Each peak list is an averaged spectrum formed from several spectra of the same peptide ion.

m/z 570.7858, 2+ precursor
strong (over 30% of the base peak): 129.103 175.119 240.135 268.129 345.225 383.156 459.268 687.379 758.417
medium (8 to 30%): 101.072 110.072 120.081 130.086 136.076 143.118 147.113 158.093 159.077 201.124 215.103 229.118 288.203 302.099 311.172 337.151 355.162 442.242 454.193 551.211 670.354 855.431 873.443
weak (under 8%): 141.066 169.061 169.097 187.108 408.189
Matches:
#1 Q[Gln->pyro-Glu]GVDADINGLR: 99%
Modifications: cyclisation to pyroglutamate on Q1 | Backbone bonds with an ion: 8 of 10 | Residues whose order the peaks leave open: Q1-G2, D6-I7
Ion assignments: a2 (141.066), y1-NH3 (158.093), b2 (169.061), y1 (175.119), internal VD-CO (187.108), internal DI-CO (201.124), internal VD (215.103), internal DI (229.118), a3 (240.135), b3 (268.129), y2 (288.203), internal DAD (302.099), y3 (345.225), a4 (355.162), b4 (383.156), y4-NH3 (442.242), b5 (454.193), y4 (459.268), b6-H2O (551.211), y6-NH3 (670.354), y6 (687.379), y7 (758.417), y8-H2O (855.431), y8 (873.443)

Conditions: Organism: Escherichia coli. Method used for fragmentation: HCD.